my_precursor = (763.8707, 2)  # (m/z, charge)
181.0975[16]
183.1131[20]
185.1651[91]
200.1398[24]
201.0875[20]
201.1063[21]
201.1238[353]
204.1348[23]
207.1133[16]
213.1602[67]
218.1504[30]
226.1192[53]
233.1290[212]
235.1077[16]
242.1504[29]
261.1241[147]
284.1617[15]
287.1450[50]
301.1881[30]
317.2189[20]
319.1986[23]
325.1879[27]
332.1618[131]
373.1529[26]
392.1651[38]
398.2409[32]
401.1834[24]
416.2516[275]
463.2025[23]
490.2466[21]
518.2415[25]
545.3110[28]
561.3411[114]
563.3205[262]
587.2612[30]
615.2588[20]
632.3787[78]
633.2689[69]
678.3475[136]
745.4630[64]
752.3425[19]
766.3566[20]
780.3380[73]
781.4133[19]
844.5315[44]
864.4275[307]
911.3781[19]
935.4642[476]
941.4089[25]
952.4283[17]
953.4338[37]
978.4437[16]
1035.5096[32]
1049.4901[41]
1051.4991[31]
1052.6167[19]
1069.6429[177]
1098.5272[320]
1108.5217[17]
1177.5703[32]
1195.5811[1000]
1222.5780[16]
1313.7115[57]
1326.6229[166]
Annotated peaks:
y2 218.1504
y3 319.1986
y4 416.2516
y5 563.3205
y6 678.3475
y7 864.4275
y8 935.4642
y9 1098.5272
y10 1195.5811
y11 1326.6229
b2 201.1238
b3 332.1618
y2-H2O 200.1398
y3-H2O 301.1881
y4-H2O 398.2409
y5-H2O 545.3110
y10-H2O 1177.5703
b2-H2O 183.1131
int(YA-CO) 207.1133
int(PY-CO) 233.1290
int(YA) 235.1077
int(PY) 261.1241
int(AWD) 373.1529
int(MPY) 392.1651
int(MPYA) 463.2025
int(PYAW) 518.2415
int(PYAWD) 633.2689
int(PYAWDF) 780.3380
First choice: SIMPYAWDFPTAK
Estimated confidence: confident
Molecular formula: C73H103N15O19S; Calculated monoisotopic mass: 1525.7275 Da; Precursor error: -0.5 ppm; Explained intensity: 76%; Bonds covered: 10 of 12; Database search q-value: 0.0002; Protein match: Intermembrane lipid transfer protein VPS13 (VPS13, Q07878); Location: 2472-2484; Neutral mass: 1525.727 Da; Order not fixed by the main ion series: S1-I2, A12-K13

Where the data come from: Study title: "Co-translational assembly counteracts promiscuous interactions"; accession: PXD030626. The sample material stems from Saccharomyces cerevisiae. The study asks whether structural motifs in yeast nucleoporins drive co-translational assembly of nuclear pore subcomplexes. Quantitative mass spectrometry of StrepII-tagged Nsp1 pull-downs compared complex composition between Nup57 wild-type and Nup57 mutant strains (alpha-beta domain deletion and CCS1 chimeras with Nup82). Conditions of this sample: material: affinity pull-down eluate. Digestion was done with trypsin. Data acquired on Orbitrap Fusion Lumos. The software merged each recognised isotope cluster into one peak at charge 1.